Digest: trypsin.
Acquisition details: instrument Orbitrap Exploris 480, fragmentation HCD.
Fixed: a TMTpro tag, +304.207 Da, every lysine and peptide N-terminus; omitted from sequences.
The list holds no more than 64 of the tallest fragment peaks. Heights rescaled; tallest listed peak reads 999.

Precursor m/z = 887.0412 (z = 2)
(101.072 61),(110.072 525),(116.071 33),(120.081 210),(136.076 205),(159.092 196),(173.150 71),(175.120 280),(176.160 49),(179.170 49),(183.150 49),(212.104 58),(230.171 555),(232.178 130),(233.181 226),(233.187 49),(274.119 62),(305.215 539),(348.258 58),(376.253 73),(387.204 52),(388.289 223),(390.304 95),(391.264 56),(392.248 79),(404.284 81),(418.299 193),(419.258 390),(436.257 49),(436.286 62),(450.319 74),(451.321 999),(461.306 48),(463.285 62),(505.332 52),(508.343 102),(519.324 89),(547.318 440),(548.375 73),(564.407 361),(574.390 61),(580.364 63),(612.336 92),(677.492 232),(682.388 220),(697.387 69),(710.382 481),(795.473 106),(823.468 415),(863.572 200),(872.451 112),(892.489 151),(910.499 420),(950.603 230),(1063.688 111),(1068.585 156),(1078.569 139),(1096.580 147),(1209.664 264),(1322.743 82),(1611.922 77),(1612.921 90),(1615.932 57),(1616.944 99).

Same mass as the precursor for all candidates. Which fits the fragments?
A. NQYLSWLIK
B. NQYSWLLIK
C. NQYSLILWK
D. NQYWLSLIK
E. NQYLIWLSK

A, sequence NQYLSWLIK. Count the b and y ions that match: 14 for A, 10 for B, 8 for C, 10 for D and 8 for E.

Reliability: fairly confident, 90%
Fragment ions: 101.072 is imm. Q | 136.076 is imm. Y | 159.092 is imm. W | 274.119 is SW internal | 305.215 is tag ion | 387.204 is LSW internal | 391.264 is a_1 | 419.258 is b_1 | 451.321 is y_1 | 519.324 is a_2 | 547.318 is b_2 | 564.407 is y_2 | 677.492 is y_3 | 682.388 is a_3 | 710.382 is b_3 | 795.473 is a_4 | 823.468 is b_4 | 863.572 is y_4 | 892.489 is b_5-H2O | 910.499 is b_5 | 950.603 is y_5 | 1063.688 is y_6 | 1068.585 is a_6 | 1078.569 is b_6-H2O | 1096.580 is b_6 | 1209.664 is b_7 | 1322.743 is b_8